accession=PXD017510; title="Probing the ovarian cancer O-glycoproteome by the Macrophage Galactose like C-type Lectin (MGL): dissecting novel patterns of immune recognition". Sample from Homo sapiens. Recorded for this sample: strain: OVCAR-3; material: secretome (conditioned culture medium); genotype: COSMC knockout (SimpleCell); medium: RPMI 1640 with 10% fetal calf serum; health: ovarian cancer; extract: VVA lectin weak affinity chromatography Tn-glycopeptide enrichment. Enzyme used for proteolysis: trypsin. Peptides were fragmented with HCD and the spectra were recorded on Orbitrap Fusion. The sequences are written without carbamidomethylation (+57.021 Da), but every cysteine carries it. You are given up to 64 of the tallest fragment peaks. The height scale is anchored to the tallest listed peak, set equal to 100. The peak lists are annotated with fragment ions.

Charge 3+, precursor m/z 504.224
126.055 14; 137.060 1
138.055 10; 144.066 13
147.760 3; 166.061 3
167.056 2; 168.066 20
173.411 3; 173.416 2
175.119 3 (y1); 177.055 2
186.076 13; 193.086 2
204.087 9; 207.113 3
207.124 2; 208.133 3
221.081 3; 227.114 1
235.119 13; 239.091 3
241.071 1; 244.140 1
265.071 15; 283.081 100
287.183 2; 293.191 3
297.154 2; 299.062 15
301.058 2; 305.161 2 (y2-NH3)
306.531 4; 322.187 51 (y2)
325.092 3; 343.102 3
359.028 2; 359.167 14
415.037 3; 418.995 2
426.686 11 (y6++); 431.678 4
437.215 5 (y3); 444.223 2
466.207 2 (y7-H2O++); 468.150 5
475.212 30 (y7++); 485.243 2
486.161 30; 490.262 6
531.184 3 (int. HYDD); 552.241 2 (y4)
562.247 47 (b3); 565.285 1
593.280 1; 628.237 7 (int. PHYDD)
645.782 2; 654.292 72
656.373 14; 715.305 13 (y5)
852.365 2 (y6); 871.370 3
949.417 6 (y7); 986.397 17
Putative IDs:
1. S(hexnac)RDPHYDDFR | 30%
Precursor neutral mass: 1509.650 Da